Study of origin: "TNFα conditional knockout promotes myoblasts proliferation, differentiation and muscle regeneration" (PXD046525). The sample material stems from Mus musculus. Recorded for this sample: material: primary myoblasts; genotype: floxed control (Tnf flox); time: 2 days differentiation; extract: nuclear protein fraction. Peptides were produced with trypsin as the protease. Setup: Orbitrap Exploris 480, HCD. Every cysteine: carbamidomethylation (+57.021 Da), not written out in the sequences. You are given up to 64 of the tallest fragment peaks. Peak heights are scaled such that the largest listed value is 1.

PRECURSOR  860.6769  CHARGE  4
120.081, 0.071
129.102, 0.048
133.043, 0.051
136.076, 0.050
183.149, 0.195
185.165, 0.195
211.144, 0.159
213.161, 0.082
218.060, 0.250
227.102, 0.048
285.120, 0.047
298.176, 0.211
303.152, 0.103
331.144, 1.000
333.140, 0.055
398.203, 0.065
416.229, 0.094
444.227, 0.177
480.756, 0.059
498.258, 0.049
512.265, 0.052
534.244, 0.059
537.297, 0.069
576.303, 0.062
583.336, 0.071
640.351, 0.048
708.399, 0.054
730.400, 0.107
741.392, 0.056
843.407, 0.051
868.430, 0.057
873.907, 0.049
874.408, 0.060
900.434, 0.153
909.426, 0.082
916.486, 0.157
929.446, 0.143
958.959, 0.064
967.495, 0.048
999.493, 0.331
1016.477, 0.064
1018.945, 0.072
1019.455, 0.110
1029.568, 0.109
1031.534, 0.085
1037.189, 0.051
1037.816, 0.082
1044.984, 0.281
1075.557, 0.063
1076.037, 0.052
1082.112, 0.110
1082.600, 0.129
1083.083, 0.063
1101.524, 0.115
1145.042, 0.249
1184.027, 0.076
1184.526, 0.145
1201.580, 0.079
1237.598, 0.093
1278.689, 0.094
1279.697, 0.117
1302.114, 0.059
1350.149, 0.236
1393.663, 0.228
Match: CGLLPISPEALSLGDVAYHDYHGILVDEEEK 0.99
Chemical formula: C153H235N37O51S; Calculated monoisotopic mass: 3438.6653 Da; Error: +3.8 ppm; Share of listed intensity explained: 68%; Bonds covered: 16 of 30; Protein match: Alpha-adducin (Add1, Q9QYC0); Organism: Mus musculus; Observed mass: 3438.678 Da
Fragment assignments: 129.102 y1-H2O | 133.043 a1 | 136.076 immonium Y | 183.149 LP-CO internal | 185.165 LV-CO internal | 211.144 LP internal | 213.161 LV internal | 218.060 b2 | 227.102 PE internal | 298.176 PIS internal | 303.152 a3 | 331.144 b3 | 444.227 b4 | 498.258 PEALS internal | 534.244 y4 | 741.392 b7 | 843.407 y7-H2O | 873.907 y14++ | 874.408 y14++ iso1 | 900.434 y24+++ | 909.426 y15++ | 929.446 y25+++ | 958.959 y16++ | 967.495 b9 | 999.493 y27+++ | 1016.477 y17++ | 1031.534 y9 | 1037.189 y28+++ | 1044.984 y18++ | 1101.524 y19++ | 1145.042 y20++ | 1201.580 y21++ | 1350.149 y24++ | 1393.663 y25++